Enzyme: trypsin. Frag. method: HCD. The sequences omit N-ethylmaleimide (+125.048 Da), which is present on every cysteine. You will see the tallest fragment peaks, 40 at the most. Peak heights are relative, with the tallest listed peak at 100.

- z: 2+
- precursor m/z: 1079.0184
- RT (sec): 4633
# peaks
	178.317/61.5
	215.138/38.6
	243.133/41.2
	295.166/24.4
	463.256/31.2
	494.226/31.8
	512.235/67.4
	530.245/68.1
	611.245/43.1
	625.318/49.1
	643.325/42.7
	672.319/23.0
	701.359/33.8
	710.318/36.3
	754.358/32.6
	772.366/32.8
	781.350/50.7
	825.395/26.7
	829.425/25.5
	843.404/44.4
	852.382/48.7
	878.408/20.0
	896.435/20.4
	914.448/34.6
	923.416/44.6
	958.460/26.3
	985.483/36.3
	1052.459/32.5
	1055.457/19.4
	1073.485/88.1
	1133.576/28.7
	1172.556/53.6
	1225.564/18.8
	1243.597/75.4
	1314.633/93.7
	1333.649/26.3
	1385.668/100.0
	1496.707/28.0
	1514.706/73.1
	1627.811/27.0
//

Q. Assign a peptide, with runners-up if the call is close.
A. ELADTLEAAAVDEQHTPALY - confident

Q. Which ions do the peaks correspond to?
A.
1385.668 → y13
1314.633 → y12
1073.485 → y9
1243.597 → y11
1514.706 → y14
530.245 → b5
512.235 → b5-H2O
1172.556 → y10
625.318 → b6-H2O
923.416 → b18-NH3 2+
843.404 → b8
643.325 → b6
243.133 → b2
215.138 → a2
985.483 → b10
914.448 → b9
701.359 → y6
772.366 → b7
754.358 → b7-H2O
463.256 → y4
1496.707 → y14-H2O
1627.811 → y15
825.395 → b8-H2O
958.460 → y8
829.425 → y7
295.166 → y2
896.435 → b17 2+
1225.564 → y11-H2O